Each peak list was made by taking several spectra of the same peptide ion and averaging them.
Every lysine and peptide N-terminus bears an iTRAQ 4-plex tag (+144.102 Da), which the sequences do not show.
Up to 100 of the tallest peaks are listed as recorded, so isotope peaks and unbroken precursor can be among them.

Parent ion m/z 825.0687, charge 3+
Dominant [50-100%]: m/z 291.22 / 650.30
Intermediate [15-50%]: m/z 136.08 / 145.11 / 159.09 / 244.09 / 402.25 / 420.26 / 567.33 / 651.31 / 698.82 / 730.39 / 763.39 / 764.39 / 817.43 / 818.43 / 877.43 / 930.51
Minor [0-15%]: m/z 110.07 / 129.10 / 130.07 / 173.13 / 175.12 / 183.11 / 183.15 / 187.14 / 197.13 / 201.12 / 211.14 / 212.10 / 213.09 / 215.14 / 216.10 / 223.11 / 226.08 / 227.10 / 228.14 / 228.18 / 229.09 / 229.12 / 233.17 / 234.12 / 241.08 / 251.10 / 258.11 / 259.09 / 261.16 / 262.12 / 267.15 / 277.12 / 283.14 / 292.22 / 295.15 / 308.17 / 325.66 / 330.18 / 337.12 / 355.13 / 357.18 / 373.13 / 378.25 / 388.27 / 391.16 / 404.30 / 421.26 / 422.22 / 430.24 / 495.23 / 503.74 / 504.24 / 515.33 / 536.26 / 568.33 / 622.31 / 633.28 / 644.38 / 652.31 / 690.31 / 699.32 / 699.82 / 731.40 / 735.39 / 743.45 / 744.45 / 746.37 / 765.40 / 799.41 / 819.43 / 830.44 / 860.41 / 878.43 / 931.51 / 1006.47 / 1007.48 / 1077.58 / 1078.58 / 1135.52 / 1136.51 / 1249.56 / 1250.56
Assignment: YNNNINEENFFISYFEK (confidence 0.99)
Formula: C109[13C]6H161N25[15N]2O34; Monoisotopic mass: 2472.1841 Da; From protein: Probable inorganic pyrophosphatase (MAL3P6.3, O77392)
Peaks accounted for: Imm-Y = 136.08; whole tag = 145.11; internal-IS-CO = 173.13; internal-IS-H2O = 183.11; internal-IS = 201.12; internal-NE-CO = 216.10; internal-SY-CO = 223.11; internal-NE-H2O = 226.08; internal-NI = 228.14; internal-NN = 229.09; internal-FI-CO = 233.17; internal-NF-CO = 234.12; internal-EE-H2O = 241.08; internal-NE = 244.09; internal-SY = 251.10; internal-EE = 259.09; internal-FI = 261.16; internal-NF = 262.12; internal-FF-CO = 267.15; internal-FE = 277.12; y1 = 291.22; y1 iso1 = 292.22; internal-FF = 295.15; b1 = 308.17; internal-NEE-H2O = 355.13; internal-INE = 357.18; internal-NEE = 373.13; internal-ENF = 391.16; y2-H2O = 402.25; y2 = 420.26; y2 iso1 = 421.26; b2 = 422.22; b3 = 536.26; y3 = 567.33; y3 iso1 = 568.33; a4 = 622.31; b4-NH3 = 633.28; b4 = 650.30; b4 iso1 = 651.31; b4 iso2 = 652.31; y4 = 730.39; y4 iso1 = 731.40; a5 = 735.39; b5-NH3 = 746.37; b5 = 763.39; b5 iso1 = 764.39; b5 iso2 = 765.40; y5-H2O = 799.41; y5 = 817.43; y5 iso1 = 818.43; y5 iso2 = 819.43; b6-NH3 = 860.41; b6 = 877.43; b6 iso1 = 878.43; y6 = 930.51; y6 iso1 = 931.51; b7 = 1006.47; b7 iso1 = 1007.48; y7 = 1077.58; y7 iso1 = 1078.58; b8 = 1135.52; b8 iso1 = 1136.51; b9 = 1249.56; b9 iso1 = 1250.56

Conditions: The sample derives from Plasmodium falciparum. The fragmentation method was HCD.